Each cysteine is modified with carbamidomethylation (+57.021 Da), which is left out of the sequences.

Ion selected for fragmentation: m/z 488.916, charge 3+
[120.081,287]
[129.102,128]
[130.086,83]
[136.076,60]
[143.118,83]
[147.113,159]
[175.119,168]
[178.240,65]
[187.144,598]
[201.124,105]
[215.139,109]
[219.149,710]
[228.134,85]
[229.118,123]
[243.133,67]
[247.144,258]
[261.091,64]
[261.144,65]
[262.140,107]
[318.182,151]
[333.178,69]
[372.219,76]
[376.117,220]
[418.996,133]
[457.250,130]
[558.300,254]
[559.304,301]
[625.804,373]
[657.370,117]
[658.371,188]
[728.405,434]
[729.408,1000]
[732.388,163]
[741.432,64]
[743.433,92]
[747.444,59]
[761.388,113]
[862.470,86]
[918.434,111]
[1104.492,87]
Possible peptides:
* TLTYRPEGVDADK - fairly high
Mods: none
Molecular formula: C63H101N17O23
Calculated mass: 1463.7256 Da
Neutral mass: 1463.726 Da
Order taken from the database: T1-L2, T3-R5, P6-D10
Ions assigned: a2 187.144; y11^2 625.804; y1 147.113; b5^2 318.182; y1-H2O 129.102; b2 215.139; y2 262.140; y1-NH3 130.086; y3 333.178; Imm-Y 136.076

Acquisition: Origin (species): Moorella thermoacetica ATCC 39073. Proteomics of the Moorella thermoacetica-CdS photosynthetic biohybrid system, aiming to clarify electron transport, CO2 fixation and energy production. Sample details: strain: ATCC 39073. Proteins were proteolysed with trypsin. Fragmentation by HCD; spectra measured on Orbitrap Fusion Lumos.